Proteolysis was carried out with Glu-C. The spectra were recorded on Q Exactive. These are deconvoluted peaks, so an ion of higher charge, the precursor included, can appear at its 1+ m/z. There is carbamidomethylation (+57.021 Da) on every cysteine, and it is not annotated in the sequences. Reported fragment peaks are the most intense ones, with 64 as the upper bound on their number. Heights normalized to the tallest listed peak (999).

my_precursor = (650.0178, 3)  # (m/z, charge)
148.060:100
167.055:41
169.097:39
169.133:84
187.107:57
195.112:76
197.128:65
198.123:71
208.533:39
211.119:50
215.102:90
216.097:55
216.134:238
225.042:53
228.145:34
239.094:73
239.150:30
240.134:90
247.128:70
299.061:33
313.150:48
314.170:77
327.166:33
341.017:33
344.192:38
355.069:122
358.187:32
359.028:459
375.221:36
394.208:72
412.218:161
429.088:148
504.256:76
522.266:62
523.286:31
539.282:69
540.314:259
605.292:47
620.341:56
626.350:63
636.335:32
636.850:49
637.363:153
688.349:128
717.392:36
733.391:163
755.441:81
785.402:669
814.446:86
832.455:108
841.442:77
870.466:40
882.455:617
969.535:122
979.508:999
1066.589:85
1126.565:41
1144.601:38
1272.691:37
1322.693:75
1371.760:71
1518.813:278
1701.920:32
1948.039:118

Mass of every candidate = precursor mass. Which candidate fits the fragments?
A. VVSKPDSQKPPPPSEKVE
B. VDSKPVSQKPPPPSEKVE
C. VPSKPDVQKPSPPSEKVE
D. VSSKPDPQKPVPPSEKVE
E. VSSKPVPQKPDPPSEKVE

Answer B: VDSKPVSQKPPPPSEKVE. For the b and y ions, the match counts are 13 for A, 15 for B, 7 for C, 7 for D and 7 for E.

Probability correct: 99%
Annotated peaks: 979.51 -> y9+ | 785.40 -> y7+ | 882.46 -> y8+ | 1518.81 -> y14+ | 540.31 -> int PVSQK | 216.13 -> int SK | 412.22 -> b4-H2O+ | 637.36 -> int PVSQKP | 688.35 -> y6+ | 969.54 -> b9+ | 1948.04 -> p+ | 148.06 -> y1+ | 215.10 -> b2+ | 1066.59 -> b10+ | 169.13 -> int PV-CO | 841.44 -> b8+ | 195.11 -> int PP | 1322.69 -> y12+ | 198.12 -> int SK-H2O | 247.13 -> y2+ | 539.28 -> int PPSEK | 197.13 -> int PV | 626.35 -> b6+ | 187.11 -> a2+ | 216.10 -> int SQ | 605.29 -> int PPPPSE | 344.19 -> int SQK | 375.22 -> y3+ | 1701.92 -> b16+ | 636.34 -> int PPPSEK